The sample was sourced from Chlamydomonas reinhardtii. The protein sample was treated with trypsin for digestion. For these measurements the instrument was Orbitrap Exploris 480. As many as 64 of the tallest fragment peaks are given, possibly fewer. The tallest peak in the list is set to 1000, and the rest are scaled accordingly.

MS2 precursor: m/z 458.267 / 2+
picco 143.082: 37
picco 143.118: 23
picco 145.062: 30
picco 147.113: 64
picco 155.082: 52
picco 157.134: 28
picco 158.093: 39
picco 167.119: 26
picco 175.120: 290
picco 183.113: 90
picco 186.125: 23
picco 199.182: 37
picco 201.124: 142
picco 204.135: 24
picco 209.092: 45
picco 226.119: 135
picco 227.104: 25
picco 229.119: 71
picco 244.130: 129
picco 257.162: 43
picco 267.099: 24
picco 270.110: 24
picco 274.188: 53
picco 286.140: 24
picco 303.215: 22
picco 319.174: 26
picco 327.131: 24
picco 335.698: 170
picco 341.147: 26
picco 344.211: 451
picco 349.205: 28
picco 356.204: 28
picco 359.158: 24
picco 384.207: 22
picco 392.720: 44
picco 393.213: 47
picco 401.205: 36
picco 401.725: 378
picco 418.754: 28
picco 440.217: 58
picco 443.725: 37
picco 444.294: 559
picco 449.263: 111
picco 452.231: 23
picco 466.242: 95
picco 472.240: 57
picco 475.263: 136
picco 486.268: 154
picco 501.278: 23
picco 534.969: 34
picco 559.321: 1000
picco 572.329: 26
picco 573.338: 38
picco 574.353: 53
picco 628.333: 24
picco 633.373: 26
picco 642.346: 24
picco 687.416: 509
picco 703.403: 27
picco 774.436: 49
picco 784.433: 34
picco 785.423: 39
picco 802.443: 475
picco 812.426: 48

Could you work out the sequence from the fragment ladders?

Precursor record: m/z 458.267 | charge 2+ | neutral mass 914.519 Da.

y ladder (C-terminus first), start = water + proton (19.018):
y1 175.120: +156.102 = R
y2 274.188: +99.068 = V
y4 444.294: +170.106 = a gap (could be A + V, or G + L/I, in either order)
y5 559.321: +115.027 = D
y6 687.416: +128.095 = K
y7 802.443: +115.027 = D
Remainder from the last y ion to MH+: 113.08 = L/I

b-ion ladder, read starting at the N-terminus, from a single proton (1.007):
b2 229.119: +228.112 = a gap (could be D + L/I, or E + V, or M + P, in either order)
b4 472.240: +243.121 = a gap (could be D + K, or R + S, in either order)
b6 642.346: +170.106 = a gap (could be A + V, or G + L/I, in either order)
From: last b ion; to: whole peptide (MH+ - H2O); difference: 255.17 = a gap (could be R + V, in either order)

The steps fix LDKD{170.106}VR, where a mass stands for residues that they leave open. Leu and Ile weigh the same, so both are written L.

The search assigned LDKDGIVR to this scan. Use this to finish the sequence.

GI weighs 170.106, for the gap of 170.106.
The whole peptide comes to 914.519 Da, against 914.519 measured.

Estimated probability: 0.99
Explained peaks: {"y1-NH3+": 158.093, "y1+": 175.120, "a2+": 201.124, "b2+": 229.119, "int DK": 244.130, "y2-NH3+": 257.162, "y2+": 274.188, "int DGI": 286.140, "y6-NH3++": 335.698, "y6++": 344.211, "int DKD": 359.158, "y7-H2O++": 392.720, "y7-NH3++": 393.213, "y7++": 401.725, "y4+": 444.294, "parent-H2O++": 449.263, "b4+": 472.240, "y5+": 559.321, "b6+": 642.346, "y6+": 687.416, "y7-H2O+": 784.433, "y7-NH3+": 785.423, "y7+": 802.443}